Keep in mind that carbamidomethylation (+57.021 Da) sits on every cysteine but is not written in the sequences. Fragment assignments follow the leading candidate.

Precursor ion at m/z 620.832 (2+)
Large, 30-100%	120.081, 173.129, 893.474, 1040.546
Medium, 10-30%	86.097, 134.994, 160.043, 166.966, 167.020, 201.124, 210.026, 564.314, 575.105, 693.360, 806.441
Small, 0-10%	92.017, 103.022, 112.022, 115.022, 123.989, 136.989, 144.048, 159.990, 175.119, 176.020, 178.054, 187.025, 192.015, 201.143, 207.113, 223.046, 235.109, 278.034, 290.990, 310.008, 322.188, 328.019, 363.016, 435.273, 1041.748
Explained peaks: 175.119 -> y1 +R | 322.188 -> y2 +F | 435.273 -> y3 +L | 564.314 -> y4 +E | 693.360 -> y5 +E | 806.441 -> y6 +L | 893.474 -> y7 +S | 1040.546 -> y8 +F | 201.124 -> b2 +SI | 173.129 -> a2 | 207.113 -> internal-FS-CO | 235.109 -> internal-FS | 86.097 -> immonium L/I | 120.081 -> immonium F
Putative peptide: SIFSLEELFR [high, 99%]
Modifications: none
Calculated mass: 1239.6499 Da
Intensity explained: 64%
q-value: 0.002
Order not fixed by the main ion series: S1-I2

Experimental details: Protease used: trypsin. Acquisition details: instrument Q Exactive HF, fragmentation HCD.